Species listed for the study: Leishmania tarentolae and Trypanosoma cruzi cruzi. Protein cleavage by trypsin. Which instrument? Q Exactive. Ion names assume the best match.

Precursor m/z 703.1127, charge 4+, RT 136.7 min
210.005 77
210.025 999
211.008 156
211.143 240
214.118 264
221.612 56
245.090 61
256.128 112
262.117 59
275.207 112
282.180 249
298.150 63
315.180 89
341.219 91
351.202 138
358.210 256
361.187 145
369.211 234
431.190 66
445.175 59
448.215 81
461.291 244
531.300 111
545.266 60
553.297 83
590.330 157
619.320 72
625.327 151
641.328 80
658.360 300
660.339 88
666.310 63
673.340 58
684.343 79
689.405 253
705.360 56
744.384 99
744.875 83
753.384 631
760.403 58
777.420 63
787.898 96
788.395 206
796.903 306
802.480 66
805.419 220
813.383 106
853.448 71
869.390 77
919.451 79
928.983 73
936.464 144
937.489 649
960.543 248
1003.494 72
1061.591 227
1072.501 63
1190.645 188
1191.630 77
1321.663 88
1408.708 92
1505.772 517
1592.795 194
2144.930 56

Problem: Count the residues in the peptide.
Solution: 25 amino acid residues.

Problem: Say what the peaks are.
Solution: 275.207 [y2 +KK]; 461.291 [y3 +W]; 590.330 [y4 +E]; 689.405 [y5 +V]; 802.480 [y6 +I]; 960.543 [y8 +GT]; 1061.591 [y9 +T]; 531.300 [y9²⁺]; 1190.645 [y10 +E]; 1321.663 [y11 +M]; 1408.708 [y12 +S]; 1505.772 [y13 +P]; 753.384 [y13²⁺]; 1592.795 [y14 +S]; 796.903 [y14²⁺]; 853.448 [y15²⁺ +L]; 937.489 [y17²⁺ +PA]; 625.327 [y17³⁺]; 214.118 [b2 +VN]; 361.187 [b3 +F]; 448.215 [b4 +S]; 545.266 [b5 +P]; 658.360 [b6 +L]; 805.419 [b7 +F]; 936.464 [b8 +M]; 744.384 [y13-H2O²⁺]; 744.875 [y13-NH3²⁺]; 787.898 [y14-H2O²⁺]; 928.983 [y17-NH3²⁺]; 431.190 [b4-NH3]; 641.328 [b6-NH3]; 788.395 [b7-NH3]; 919.451 [b8-NH3]; 211.143 [internal-PL]; 262.117 [internal-NF]; 282.180 [internal-PAL]; 315.180 [internal-WK]; 358.210 [internal-PLF]; 369.211 [internal-PALS]; 445.175 [internal-PSME]; 553.297 [internal-PALSPS]

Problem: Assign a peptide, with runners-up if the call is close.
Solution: {"VNFSPLFMPALSPSMETGTIVEWKK": 0.99}

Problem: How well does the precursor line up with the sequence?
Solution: Calculation gives m/z 703.1130, hence an error of -0.5 ppm.

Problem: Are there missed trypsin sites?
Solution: 1 left uncut: after K24.

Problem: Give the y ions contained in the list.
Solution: y2, y3, y4, y5, y6, y8, y9, y10, y11, y12, y13, y14, y15 and y17.

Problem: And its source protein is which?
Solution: Putative dihydrolipoamide acetyltransferase (C4B63_58g142, A0A2V2UZU4, Trypanosoma cruzi), residues 9 to 33; the same sequence is also encoded elsewhere (other genes: 3).